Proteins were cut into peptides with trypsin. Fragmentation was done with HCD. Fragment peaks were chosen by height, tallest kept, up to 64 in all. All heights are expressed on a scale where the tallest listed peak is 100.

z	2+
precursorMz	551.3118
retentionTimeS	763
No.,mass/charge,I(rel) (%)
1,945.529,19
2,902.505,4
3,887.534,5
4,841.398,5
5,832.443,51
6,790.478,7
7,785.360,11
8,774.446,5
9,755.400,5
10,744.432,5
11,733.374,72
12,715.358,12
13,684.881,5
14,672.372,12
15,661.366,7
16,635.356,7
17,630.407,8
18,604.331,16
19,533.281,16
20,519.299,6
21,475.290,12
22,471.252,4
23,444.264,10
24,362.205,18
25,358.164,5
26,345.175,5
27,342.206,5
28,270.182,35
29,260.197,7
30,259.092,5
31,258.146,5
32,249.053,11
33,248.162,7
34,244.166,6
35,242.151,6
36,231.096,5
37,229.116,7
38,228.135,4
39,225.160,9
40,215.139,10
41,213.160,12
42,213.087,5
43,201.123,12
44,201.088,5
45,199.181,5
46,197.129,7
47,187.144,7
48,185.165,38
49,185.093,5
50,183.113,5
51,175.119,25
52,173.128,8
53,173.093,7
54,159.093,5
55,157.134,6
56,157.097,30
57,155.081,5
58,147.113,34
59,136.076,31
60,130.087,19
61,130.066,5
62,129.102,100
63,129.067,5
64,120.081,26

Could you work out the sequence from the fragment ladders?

Neutral precursor mass: 1100.609 Da, from m/z 551.3118 at charge 2+.

y series, read from the C-terminus, beginning at water plus a proton (19.018):
y1 147.113: +128.095 = K
y2 248.162: +101.049 = T
y3 362.205: +114.043 = N
y4 475.290: +113.085 = L/I
y5 604.331: +129.041 = E
y6 733.374: +129.043 = E
y7 832.443: +99.069 = V
y8 945.529: +113.086 = L/I
Spacing between the final y ion and MH+: 156.09 = perhaps R, or G + V (order unknown)

b series (read from the N-terminus; start 1.007, a proton):
b ion 157.097: +156.090 = perhaps R, or G + V (order unknown)
b ion 270.182: +113.085 = L/I

That gives [156.090 Da]LVEELNTK; these steps do not settle the rest. I and L are not distinguished.

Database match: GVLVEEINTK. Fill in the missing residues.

- GV: calculated 156.090, observed 156.090
The whole peptide comes to 1100.608 Da, against 1100.609 measured.

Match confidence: 99%
Explained peaks: y_1 147.113, y_2 248.162, y_3 362.205, y_4 475.290, y_5 604.331, y_6 733.374, y_7 832.443, y_8 945.529, b_2 157.097, b_3 270.182, y_1-NH3 130.087, y_3-NH3 345.175, y_6-H2O 715.358, a_2 129.102, int. VL-CO 185.165, int. VL 213.160, int. IN 228.135, int. EE-CO 231.096, int. EE 259.092, int. VEE 358.164